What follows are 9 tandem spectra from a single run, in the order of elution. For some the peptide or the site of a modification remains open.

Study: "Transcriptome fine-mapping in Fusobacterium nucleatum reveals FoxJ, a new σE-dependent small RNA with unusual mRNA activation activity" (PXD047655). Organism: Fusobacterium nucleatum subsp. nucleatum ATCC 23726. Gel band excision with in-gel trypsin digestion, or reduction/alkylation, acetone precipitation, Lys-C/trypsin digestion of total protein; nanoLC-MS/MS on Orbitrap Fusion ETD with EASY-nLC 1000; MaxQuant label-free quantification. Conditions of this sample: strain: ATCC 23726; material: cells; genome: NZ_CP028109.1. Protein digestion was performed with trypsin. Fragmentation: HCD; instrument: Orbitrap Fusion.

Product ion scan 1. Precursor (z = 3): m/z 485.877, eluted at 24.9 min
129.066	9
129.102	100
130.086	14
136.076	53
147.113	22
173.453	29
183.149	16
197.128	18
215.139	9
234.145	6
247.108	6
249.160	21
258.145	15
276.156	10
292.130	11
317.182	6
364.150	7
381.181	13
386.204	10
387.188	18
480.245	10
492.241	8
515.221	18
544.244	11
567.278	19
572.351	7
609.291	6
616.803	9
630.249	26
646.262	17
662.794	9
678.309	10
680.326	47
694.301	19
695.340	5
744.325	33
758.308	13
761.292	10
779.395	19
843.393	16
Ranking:
- MNREDN(deam)QYQEK, 0.95
Modified residues: deamidation on N6
Stretches of unproven order: N2-D5, Y8-Q9
Assignments:
| m/z | ion |
|---|---|
| 147.113 | y1 |
| 276.156 | y2 |
| 567.278 | y4 |
| 695.340 | y5 |
| 662.794 | y10^2+ |
| 646.262 | b5 |
| 761.292 | b6 |
| 129.102 | y1-18 |
| 130.086 | y1-17 |
| 258.145 | y2-18 |
| 386.204 | y3-18 |
| 387.188 | y3-17 |
| 678.309 | y5-17 |
| 515.221 | NRED internal |
| 136.076 | imm(Y) |

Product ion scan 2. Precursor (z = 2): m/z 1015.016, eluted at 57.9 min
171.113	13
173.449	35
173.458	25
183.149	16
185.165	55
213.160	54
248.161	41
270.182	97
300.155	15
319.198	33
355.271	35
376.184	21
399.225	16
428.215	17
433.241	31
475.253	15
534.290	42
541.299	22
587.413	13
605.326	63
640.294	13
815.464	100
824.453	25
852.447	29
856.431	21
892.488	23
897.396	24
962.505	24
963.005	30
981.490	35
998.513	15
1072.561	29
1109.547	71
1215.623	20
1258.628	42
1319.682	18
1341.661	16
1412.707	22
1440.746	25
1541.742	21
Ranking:
- IVGIEAM(cam)GEEQPIATNATK, 0.30
- IVGIE(cam)AMGEEQPIATNATK, 0.10
- (cam)-IVGIEAMGEEQPIATNATK, 0.10
Assignments under the best match:
| m/z | ion |
|---|---|
| 248.161 | y2 |
| 319.198 | y3 |
| 433.241 | y4 |
| 534.290 | y5 |
| 605.326 | y6 |
| 815.464 | y8 |
| 1072.561 | y10 |
| 1258.628 | y12 |
| 213.160 | b2 |
| 270.182 | b3 |
| 185.165 | a2 |
| 171.113 | GI internal |
| 300.155 | GIE internal |
| 399.225 | VGIE internal |

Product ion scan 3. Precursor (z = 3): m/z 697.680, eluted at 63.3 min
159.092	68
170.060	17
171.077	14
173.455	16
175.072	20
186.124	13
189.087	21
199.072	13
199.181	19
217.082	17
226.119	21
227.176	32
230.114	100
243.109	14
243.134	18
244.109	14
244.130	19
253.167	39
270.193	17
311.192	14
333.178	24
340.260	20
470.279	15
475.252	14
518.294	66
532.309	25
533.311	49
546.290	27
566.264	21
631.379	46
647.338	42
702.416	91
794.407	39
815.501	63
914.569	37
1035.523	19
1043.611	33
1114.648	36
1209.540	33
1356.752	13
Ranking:
- SSN(deam)TDTQNQAEVIALGKGEK, 0.75
- SSNTDTQNQAEVIALGKGEK via the M+1 peak, 0.05
- SSNTDTQN(deam)QAEVIALGKGEK, 0.05
Assignments under the best match:
| m/z | ion |
|---|---|
| 333.178 | y3 |
| 518.294 | y5 |
| 631.379 | y6 |
| 702.416 | y7 |
| 815.501 | y8 |
| 914.569 | y9 |
| 1043.611 | y10 |
| 1114.648 | y11 |
| 1356.752 | y13 |
| 175.072 | b2 |

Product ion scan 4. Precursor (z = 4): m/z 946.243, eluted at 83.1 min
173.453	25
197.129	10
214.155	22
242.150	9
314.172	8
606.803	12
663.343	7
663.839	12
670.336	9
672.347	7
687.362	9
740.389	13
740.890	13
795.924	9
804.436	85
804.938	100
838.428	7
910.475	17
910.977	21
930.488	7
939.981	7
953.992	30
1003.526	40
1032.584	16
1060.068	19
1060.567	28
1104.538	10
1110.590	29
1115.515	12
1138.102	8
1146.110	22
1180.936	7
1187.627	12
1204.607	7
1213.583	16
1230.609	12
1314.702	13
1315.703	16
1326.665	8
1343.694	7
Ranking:
- QLGMTRPAFGGNLM(ox)ATIVSPDHRPQMATVRPGVMK via the M+1 peak, 0.90
Modified residues: oxidation on M14
Stretches of unproven order: Q1-L2, G3-R6, P7-N12, P20-D21, H22-R23, P24-K35
Assignments:
| m/z | ion |
|---|---|
| 1314.702 | y12 |
| 804.436 | y14^2+ |
| 910.475 | y16^2+ |
| 953.992 | y17^2+ |
| 1003.526 | y18^2+ |
| 1060.068 | y19^2+ |
| 1110.590 | y20^2+ |
| 1146.110 | y21^2+ |
| 242.150 | b2 |
| 687.362 | b6 |
| 1230.609 | b12 |
| 1343.694 | b13 |
| 672.347 | b13^2+ |
| 795.924 | y14-17^2+ |
| 670.336 | b6-17 |
| 838.428 | b8-17 |
| 1213.583 | b12-17 |
| 606.803 | b12-18^2+ |
| 1326.665 | b13-17 |
| 663.343 | b13-18^2+ |
| 663.839 | b13-17^2+ |
| 214.155 | a2 |
| 1315.703 | a13 |
| 804.938 | y14^2+ isotope |
| 910.977 | y16^2+ isotope |
| 1060.567 | y19^2+ isotope |

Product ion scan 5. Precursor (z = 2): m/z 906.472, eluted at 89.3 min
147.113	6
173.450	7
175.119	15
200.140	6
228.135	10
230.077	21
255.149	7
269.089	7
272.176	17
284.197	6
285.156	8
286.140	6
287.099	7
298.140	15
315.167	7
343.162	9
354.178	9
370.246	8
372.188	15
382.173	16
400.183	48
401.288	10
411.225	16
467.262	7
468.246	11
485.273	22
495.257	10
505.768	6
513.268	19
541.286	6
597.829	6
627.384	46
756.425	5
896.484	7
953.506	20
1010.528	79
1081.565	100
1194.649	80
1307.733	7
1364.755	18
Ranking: unknown

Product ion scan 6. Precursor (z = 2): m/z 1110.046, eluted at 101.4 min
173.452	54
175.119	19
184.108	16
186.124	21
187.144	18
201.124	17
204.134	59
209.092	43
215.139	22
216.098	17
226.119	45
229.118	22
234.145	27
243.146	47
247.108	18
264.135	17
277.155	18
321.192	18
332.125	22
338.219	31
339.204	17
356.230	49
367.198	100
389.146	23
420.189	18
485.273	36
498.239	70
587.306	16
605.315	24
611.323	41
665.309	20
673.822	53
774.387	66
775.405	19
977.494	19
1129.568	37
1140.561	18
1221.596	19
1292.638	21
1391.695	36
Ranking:
- NKLENNN(deam)VYANAVYLMYGK, 0.60
- NKLENN(deam)NVYANAVYLMYGK, 0.20
- NKLEN(deam)NNVYANAVYLMYGK, 0.15
Assignments under the best match:
| m/z | ion |
|---|---|
| 204.134 | y2 |
| 367.198 | y3 |
| 498.239 | y4 |
| 611.323 | y5 |
| 774.387 | y6 |
| 1129.568 | y10 |
| 1292.638 | y11 |
| 1391.695 | y12 |
| 243.146 | b2 |
| 356.230 | b3 |
| 485.273 | b4 |
| 673.822 | b12^2+ |
| 186.124 | y2-18 |
| 226.119 | b2-17 |
| 338.219 | b3-18 |
| 339.204 | b3-17 |
| 665.309 | b12-17^2+ |
| 277.155 | YL internal |
| 420.189 | YANA internal |

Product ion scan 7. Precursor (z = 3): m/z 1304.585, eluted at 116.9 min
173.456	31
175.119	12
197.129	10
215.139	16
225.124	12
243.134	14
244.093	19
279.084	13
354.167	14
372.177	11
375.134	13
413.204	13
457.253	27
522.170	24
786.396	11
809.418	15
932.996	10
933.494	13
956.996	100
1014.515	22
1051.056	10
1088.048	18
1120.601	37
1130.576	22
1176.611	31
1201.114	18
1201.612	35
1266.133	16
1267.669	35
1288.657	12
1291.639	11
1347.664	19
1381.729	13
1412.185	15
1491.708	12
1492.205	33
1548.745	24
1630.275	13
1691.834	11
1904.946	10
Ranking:
- MM(ox)NEMYLC(cam)EYEGGLFN(deam)GGAAQLERPNAFLMPQGR, 0.55
- M(ox)MNEMYLC(cam)EYEGGLFN(deam)GGAAQLERPNAFLMPQGR, 0.35
Assignments under the best match:
| m/z | ion |
|---|---|
| 175.119 | y1 |
| 457.253 | y4 |
| 1130.576 | y10 |
| 956.996 | y18^2+ |
| 1014.515 | y19^2+ |
| 1088.048 | y20^2+ |
| 1201.612 | y23^2+ |
| 1266.133 | y24^2+ |
| 1347.664 | y25^2+ |
| 1412.185 | y26^2+ |
| 1492.205 | y27^2+ |
| 1548.745 | y28^2+ |
| 1630.275 | y29^2+ |
| 279.084 | b2 |
| 522.170 | b4 |
| 215.139 | LE-28 internal |
| 225.124 | LE-18 internal |
| 243.134 | LE internal |
| 244.093 | NE internal |
| 375.134 | NEM internal |

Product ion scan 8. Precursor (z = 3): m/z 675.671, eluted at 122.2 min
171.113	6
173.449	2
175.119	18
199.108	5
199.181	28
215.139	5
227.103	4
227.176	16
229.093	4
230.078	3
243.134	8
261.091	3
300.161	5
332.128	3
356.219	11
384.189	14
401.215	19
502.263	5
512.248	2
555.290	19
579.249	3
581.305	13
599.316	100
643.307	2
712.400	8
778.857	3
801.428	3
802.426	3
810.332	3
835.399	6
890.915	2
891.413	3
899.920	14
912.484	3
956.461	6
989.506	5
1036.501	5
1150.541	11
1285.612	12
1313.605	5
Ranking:
- ILELMEAVDNYIPTPER with a sodium ion in place of a proton (+21.982 Da) (unlocalised), 0.90
Assignments:
| m/z | ion |
|---|---|
| 175.119 | y1 |
| 401.215 | y3 |
| 502.263 | y4 |
| 599.316 | y5 |
| 300.161 | y5^2+ |
| 712.400 | y6 |
| 989.506 | y8 |
| 778.857 | y13^2+ |
| 835.399 | y14^2+ |
| 899.920 | y15^2+ |
| 956.461 | y16^2+ |
| 227.176 | b2 |
| 356.219 | b3 |
| 1036.501 | b9 |
| 1150.541 | b10 |
| 1313.605 | b11 |
| 384.189 | y3-17 |
| 581.305 | y5-18 |
| 890.915 | y15-18^2+ |
| 891.413 | y15-17^2+ |
| 199.181 | a2 |
| 1285.612 | a11 |
| 171.113 | AV internal |
| 199.108 | PT internal |
| 215.139 | LE-28 internal |
| 227.103 | PE internal |
| 243.134 | LE internal |
| 261.091 | ME internal |
| 332.128 | MEA internal |

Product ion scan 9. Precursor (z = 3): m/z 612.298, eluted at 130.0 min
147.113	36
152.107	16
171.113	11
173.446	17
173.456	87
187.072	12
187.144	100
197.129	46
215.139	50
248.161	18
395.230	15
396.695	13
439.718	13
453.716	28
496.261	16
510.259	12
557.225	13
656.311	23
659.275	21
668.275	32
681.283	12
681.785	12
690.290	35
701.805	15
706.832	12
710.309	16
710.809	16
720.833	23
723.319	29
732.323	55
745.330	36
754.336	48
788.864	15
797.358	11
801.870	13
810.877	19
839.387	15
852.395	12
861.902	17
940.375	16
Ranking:
- LTLPTVENLYEEFTK, carrying a calcium ion in place of two protons (+37.947 Da) at an undetermined site, 0.40
Assignments:
| m/z | ion |
|---|---|
| 147.113 | y1 |
| 248.161 | y2 |
| 395.230 | y3 |
| 754.336 | y12^2+ |
| 810.877 | y13^2+ |
| 215.139 | b2 |
| 745.330 | y12-18^2+ |
| 801.870 | y13-18^2+ |
| 852.395 | y14-18^2+ |
| 197.129 | b2-18 |
| 187.144 | a2 |